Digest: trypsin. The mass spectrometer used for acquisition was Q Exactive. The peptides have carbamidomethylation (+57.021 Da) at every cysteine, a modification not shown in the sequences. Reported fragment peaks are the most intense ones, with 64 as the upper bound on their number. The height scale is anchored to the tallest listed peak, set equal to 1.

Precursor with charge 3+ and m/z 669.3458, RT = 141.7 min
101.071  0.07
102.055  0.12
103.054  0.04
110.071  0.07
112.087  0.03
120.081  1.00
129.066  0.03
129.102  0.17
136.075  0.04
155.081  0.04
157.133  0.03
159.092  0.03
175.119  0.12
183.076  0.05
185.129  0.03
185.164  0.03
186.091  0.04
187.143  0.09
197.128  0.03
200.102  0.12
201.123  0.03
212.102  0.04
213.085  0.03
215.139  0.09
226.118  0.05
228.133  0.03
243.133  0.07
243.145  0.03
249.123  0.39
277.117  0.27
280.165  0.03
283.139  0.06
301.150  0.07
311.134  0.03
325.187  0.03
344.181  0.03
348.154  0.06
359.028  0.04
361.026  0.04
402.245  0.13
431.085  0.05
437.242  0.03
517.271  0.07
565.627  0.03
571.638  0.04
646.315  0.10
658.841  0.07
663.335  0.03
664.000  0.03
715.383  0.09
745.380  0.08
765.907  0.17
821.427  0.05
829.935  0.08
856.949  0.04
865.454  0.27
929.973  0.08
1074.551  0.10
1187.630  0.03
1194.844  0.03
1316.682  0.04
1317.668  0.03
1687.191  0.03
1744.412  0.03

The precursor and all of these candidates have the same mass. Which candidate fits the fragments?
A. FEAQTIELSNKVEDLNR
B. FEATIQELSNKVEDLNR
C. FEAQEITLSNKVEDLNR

A; FEAQTIELSNKVEDLNR. Count the b and y ions that match: 17 for A, 15 for B and 14 for C.

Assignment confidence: near certain
Annotation:
ion	m/z
Q immonium	101.071
E immonium	102.055
R-NH3 immonium	112.087
F immonium	120.081
y1	175.119
internal-TI-CO	187.143
internal-TI-H2O	197.128
internal-AQ	200.102
internal-LS	201.123
internal-TI	215.139
internal-LN	228.133
internal-IE	243.133
internal-NK	243.145
a2	249.123
b2	277.117
internal-AQT-H2O	283.139
internal-AQT	301.150
internal-TIE	344.181
b3	348.154
y3	402.245
y7²⁺	437.242
y4	517.271
y5	646.315
y11²⁺	658.841
p-H2O³⁺	663.335
y12²⁺	715.383
y6	745.380
y13²⁺	765.907
y14-NH3²⁺	821.427
y14²⁺	829.935
y15-NH3²⁺	856.949
y15²⁺	865.454
y16²⁺	929.973
y9	1074.551
y10	1187.630
y11	1316.682